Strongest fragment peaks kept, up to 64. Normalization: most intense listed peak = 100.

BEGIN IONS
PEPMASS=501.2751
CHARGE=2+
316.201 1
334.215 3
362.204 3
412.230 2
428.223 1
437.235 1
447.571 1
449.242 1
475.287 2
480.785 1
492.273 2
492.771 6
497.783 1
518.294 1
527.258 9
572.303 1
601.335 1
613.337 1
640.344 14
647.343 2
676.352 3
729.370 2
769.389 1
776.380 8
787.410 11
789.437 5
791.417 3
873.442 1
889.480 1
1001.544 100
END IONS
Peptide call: K(+86.04)FLDAGHK
Probability: 90%
Not ruled out: none close
PTMs: hydroxyisobutyrylation on K1
Calculated mass: 1000.5342 Da
Intensity explained: 77%
Bond coverage: 5 of 7
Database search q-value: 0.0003
Taxon: Mus musculus
Measured neutral mass: 1000.536 Da
Assigned peaks: 412.230 -> y4, 527.258 -> y5, 640.344 -> y6, 787.410 -> y7, 362.204 -> b2, 475.287 -> b3, 428.223 -> b7 2+, 572.303 -> b4-H2O, 334.215 -> a2, 492.273 -> parent-H2O 2+, 1001.544 -> parent

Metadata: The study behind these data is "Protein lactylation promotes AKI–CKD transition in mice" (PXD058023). The sample comes from Mus musculus. Enzymatic digestion was performed using trypsin. The mass spectrometer used for acquisition was timsTOF Pro. Multiply charged fragments may be listed at their singly charged m/z, since the data were charge-deconvoluted.